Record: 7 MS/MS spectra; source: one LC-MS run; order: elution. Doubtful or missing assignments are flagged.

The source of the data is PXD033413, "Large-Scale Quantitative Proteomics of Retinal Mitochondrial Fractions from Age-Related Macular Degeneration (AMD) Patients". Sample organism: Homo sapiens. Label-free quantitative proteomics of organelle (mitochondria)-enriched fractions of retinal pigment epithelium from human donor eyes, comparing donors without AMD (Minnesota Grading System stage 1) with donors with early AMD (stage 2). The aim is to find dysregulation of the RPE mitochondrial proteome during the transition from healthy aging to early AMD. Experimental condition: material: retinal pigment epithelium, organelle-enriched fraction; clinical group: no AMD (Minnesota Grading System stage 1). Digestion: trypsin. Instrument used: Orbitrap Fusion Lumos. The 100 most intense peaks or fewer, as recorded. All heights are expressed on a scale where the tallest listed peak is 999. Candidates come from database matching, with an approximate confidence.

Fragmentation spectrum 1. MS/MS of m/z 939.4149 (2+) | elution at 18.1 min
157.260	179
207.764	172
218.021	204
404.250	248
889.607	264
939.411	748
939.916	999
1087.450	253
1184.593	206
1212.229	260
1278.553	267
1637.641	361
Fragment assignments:
mz,ion
404.250,y3
1278.553,y10
1087.450,b9
939.411,prec++
939.916,prec++ isotope
ID: LKDQDQDEDEEEKEK
Confidence in the match: 60%
Also possible: something else (prob. 40%)

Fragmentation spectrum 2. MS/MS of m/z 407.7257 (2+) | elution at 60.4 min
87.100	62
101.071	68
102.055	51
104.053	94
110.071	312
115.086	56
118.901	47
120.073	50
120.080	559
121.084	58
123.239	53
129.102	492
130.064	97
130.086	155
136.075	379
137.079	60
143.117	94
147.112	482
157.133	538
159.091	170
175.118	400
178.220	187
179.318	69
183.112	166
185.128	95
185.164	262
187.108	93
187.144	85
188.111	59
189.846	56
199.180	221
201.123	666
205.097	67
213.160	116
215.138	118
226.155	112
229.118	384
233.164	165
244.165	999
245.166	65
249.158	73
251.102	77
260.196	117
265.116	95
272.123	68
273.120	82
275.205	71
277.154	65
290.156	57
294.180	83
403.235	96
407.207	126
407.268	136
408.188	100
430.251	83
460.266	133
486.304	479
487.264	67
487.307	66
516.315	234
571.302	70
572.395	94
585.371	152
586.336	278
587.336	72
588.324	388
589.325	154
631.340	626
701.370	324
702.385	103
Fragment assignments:
mz,ion
147.112,y1
244.165,y2
430.251,y3
487.264,y4
586.336,y5
701.370,y6
229.118,b2
129.102,y1-H2O
130.086,y1-NH3
226.155,y2-H2O
201.123,a2
272.123,internal-DVG
159.091,immonium W
587.336,y5 isotope
ID: LDVGWPK
Confidence in the match: 99%
Molecular formula: C39H59N9O10
Precursor mass error: -2.0 ppm
Backbone bonds with an ion: 6 of 6
Source protein: NHL repeat-containing protein 3 (NHLRC3, Q5JS37)
Residues whose order the peaks leave open: none

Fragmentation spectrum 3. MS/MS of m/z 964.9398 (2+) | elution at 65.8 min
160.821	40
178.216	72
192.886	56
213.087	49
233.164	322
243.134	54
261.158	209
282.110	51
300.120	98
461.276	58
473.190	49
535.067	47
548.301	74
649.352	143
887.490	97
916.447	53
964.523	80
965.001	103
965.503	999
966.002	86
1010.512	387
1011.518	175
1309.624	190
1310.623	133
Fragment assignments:
mz,ion
461.276,y5
548.301,y6
649.352,y7
1010.512,y10
1309.624,y13
261.158,b2
233.164,a2
213.087,internal-DP
243.134,internal-LE
300.120,internal-DPS
473.190,internal-LEDD
1011.518,y10 isotope
1310.623,y13 isotope
ID: FLEDDPSDPTYTSSLGGK
Confidence in the match: 90%
Molecular formula: C84H125N19O33
Precursor mass error: -1.9 ppm
Backbone bonds with an ion: 6 of 17
Source protein: Ephrin type-B receptor 3 (EPHB3, P54753)
Residues whose order the peaks leave open: F1-L2, E3-D5, P6-D8, P9-Y11, S14-K18

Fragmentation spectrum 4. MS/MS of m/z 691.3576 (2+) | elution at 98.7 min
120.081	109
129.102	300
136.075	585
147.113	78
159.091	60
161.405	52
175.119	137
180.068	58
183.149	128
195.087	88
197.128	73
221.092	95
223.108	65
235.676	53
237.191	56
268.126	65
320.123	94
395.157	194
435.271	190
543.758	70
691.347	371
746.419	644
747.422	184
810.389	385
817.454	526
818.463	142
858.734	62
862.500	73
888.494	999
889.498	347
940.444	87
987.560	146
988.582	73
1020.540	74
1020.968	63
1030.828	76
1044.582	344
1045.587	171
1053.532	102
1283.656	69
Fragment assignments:
mz,ion
175.119,y1
435.271,y3
746.419,y6
817.454,y7
888.494,y8
987.560,y9
1044.582,y10
395.157,b4
320.123,b3-H2O
197.128,internal-PV
221.092,internal-YG
120.081,immonium F
136.075,immonium Y
747.422,y6 isotope
818.463,y7 isotope
889.498,y8 isotope
1045.587,y10 isotope
ID: SSYGVAAPVDFLR
Confidence in the match: 99%
Molecular formula: C63H96N16O19
Precursor mass error: -2.3 ppm
Backbone bonds with an ion: 7 of 12
Source protein: Membrane-associated phosphatidylinositol transfer protein 1 (PITPNM1, O00562)
Residues whose order the peaks leave open: S1-Y3, P8-D10, F11-L12

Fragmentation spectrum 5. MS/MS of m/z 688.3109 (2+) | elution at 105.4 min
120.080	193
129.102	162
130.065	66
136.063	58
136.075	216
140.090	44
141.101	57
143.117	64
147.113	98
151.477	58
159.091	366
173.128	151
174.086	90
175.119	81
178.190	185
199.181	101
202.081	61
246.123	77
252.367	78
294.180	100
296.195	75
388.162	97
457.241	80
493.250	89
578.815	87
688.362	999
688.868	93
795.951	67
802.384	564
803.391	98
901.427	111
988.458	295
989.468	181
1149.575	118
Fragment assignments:
mz,ion
147.113,y1
294.180,y2
457.241,y3
901.427,y7
988.458,y8
202.081,b2
388.162,b3
129.102,y1-H2O
174.086,a2
120.080,immonium F
136.075,immonium Y
159.091,immonium W
989.468,y8 isotope
ID: NSWSSLEDYFK
Confidence in the match: 99%
Molecular formula: C63H86N14O21
Precursor mass error: -1.4 ppm
Backbone bonds with an ion: 6 of 10
Source protein: Protein Aster-C (GRAMD1C, Q8IYS0)
Residues whose order the peaks leave open: N1-S2, S5-D8

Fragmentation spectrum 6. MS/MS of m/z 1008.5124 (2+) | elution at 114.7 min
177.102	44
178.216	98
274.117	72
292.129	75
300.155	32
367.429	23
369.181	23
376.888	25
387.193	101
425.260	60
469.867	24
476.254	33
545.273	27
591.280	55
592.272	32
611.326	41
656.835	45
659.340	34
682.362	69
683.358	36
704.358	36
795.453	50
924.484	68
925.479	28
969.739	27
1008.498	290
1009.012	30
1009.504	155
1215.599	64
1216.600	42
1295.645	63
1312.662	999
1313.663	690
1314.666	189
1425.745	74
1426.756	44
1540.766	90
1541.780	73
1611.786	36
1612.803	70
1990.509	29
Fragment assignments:
mz,ion
425.260,y3
611.326,y5
682.362,y6
795.453,y7
924.484,y8
1215.599,y10
1312.662,y11
656.835,y11++
1425.745,y12
1540.766,y13
1611.786,y14
292.129,b3
476.254,b5
591.280,b6
704.358,b7
1295.645,y11-NH3
274.117,b3-H2O
177.102,a2
300.155,internal-LAD
1216.600,y10 isotope
1313.663,y11 isotope
1314.666,y11 2nd isotope
1426.756,y12 isotope
1541.780,y13 isotope
1612.803,y14 isotope
ID: GFSLADIPYQEIAGEHLR
Confidence in the match: 99%
Molecular formula: C91H138N24O28
Precursor mass error: -0.5 ppm
Backbone bonds with an ion: 11 of 17
Source protein: Glypican-6 (GPC6, Q9Y625)
Residues whose order the peaks leave open: G1-S3, Y9-Q10, G14-E15, H16-R18

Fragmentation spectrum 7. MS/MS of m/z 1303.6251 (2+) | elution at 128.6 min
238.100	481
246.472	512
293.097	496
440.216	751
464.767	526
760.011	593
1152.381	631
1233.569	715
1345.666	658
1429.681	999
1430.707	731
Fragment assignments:
mz,ion
1233.569,y10
1429.681,y12
440.216,internal-PLGGD
ID: TIPLGGDC[+57.0215]TVYPVFVNEAAYYEK
Confidence in the match: 60%
Also possible: something else (prob. 40%)